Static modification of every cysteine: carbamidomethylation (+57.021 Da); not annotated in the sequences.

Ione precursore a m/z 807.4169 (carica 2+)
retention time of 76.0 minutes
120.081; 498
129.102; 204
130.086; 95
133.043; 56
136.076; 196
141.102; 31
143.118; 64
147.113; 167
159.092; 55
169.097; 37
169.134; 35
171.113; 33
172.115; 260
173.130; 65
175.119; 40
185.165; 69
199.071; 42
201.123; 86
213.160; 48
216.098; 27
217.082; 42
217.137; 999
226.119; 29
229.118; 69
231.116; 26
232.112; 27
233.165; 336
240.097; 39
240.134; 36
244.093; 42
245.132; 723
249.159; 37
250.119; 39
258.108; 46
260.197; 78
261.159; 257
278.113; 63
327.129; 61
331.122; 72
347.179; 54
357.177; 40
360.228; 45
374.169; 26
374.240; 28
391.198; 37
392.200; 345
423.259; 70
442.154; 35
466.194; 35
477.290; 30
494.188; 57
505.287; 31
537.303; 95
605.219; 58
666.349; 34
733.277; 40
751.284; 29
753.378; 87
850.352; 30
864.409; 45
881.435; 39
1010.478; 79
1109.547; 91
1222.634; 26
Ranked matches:
1. MIFIVEQSENYIK: 0.99
Modifications: none; Elemental formula: C74H116N16O22S; Precursor mass error: +1.3 ppm; Share of listed intensity explained: 81%; From protein: Elongation factor P (efp, Q73P31); Protein's organism: Treponema denticola
Peak identities:
y1 +K: 147.113
y2 +I: 260.197
y3 +Y: 423.259
y4 +N: 537.303
y5 +E: 666.349
y6 +S: 753.378
y7 +Q: 881.435
y8 +E: 1010.478
y9 +V: 1109.547
y10 +I: 1222.634
b2 +MI: 245.132
b3 +F: 392.200
b4 +I: 505.287
y1-18: 129.102
y1-17: 130.086
y7-17: 864.409
a2: 217.137
a4: 477.290
IV-28 internal: 185.165
SE-18 internal: 199.071
VE-28 internal: 201.123
IV internal: 213.160
QS internal: 216.098
SE internal: 217.082
VE internal: 229.118
IF-28 internal: 233.165
EQ-18 internal: 240.097
EN internal: 244.093
NY-28 internal: 250.119
EQ internal: 258.108
IF internal: 261.159
NY internal: 278.113
SEN internal: 331.122
VEQ internal: 357.177
FIV internal: 360.228
NYI internal: 391.198
SENY internal: 494.188
imm(F): 120.081
imm(Y): 136.076

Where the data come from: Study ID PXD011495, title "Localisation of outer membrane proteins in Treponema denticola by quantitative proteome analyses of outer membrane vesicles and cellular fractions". Origin (species): Treponema denticola ATCC 35405. Recorded for this sample: strain: ATCC 35405. enzyme=trypsin. MS instrument: Q Exactive.